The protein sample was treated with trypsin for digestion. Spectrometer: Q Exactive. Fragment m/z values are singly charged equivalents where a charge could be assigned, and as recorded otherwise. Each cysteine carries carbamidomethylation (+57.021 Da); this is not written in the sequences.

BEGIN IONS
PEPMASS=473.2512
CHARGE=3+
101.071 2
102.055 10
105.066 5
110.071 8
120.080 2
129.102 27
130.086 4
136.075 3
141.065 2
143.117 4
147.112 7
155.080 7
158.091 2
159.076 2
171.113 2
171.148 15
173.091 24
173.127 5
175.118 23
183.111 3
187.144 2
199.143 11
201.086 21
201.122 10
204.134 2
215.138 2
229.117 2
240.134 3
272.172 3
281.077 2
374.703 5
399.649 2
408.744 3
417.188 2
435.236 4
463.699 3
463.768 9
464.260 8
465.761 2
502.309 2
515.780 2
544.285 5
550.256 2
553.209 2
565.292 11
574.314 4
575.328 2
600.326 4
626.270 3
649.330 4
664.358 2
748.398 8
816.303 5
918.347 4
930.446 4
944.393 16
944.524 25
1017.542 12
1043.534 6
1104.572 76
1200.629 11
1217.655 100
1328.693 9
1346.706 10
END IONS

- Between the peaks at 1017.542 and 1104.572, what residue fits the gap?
  The peaks are 87.030 apart, matching serine (S) with residue mass 87.032.

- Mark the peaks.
  102.055 -> imm(E) | 158.091 -> y1-17 | 173.091 -> a2 | 173.127 -> internal IS-28 | 175.118 -> y1 | 183.111 -> internal IS-18 | 201.086 -> b2 | 201.122 -> internal IS | 465.761 -> y7^2 | 600.326 -> y10-18^2 | 1017.542 -> y8 | 1104.572 -> y9 | 1200.629 -> y10-17 | 1217.655 -> y10 | 1328.693 -> y11-18 | 1346.706 -> y11

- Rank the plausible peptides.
  AEISSIRENKDR (0.99)

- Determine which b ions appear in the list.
  b2.

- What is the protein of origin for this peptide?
  Ankycorbin (RAI14, Q9P0K7), residues 314 to 325.

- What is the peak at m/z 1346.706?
  Peak m/z 1346.706 -> y11: the last 11 residues (EISSIRENKDR), charge 1+.

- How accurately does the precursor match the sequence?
  Calculated m/z: 473.2513; error: -0.2 ppm.